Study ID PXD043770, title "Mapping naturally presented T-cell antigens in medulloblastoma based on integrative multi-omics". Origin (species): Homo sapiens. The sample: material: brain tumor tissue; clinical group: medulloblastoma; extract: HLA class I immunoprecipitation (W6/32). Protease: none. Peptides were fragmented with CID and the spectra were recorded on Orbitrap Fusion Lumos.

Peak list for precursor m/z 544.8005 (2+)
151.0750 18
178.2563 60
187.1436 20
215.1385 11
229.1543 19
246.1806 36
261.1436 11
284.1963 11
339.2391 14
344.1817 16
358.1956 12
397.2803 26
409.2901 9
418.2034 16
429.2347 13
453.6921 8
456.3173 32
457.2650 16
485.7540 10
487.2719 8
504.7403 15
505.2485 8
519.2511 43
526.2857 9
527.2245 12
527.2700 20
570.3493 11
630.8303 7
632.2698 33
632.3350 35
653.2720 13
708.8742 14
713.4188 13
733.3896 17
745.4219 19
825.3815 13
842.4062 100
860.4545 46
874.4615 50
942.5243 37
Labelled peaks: y3 = 418.2034, y4 = 519.2511, y5 = 632.3350, y6 = 745.4219, y7 = 874.4615, b2 = 215.1385, b3 = 344.1817, b4 = 457.2650, b5 = 570.3493, b8 = 942.5243, a2 = 187.1436
Leading candidate: TIEIITDRQ - very high
Calculated mass: 1087.5873 Da
Error: -0.8 ppm
Bond coverage: 6 of 8
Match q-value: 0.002
Source protein: Heterogeneous nuclear ribonucleoproteins A2/B1 (HNRNPA2B1, P22626)
Residues: 140-148
Species: Homo sapiens
Order taken from the database: T1-I2, D7-R8
Looks chimeric with: NLM(ox)EQPIKV, 2+, precursor 544.29. Ions: y2 = 246.1806, y4 = 456.3173, b5 = 632.2698, y6 = 713.4188, b7 = 842.4062, y7 = 860.4545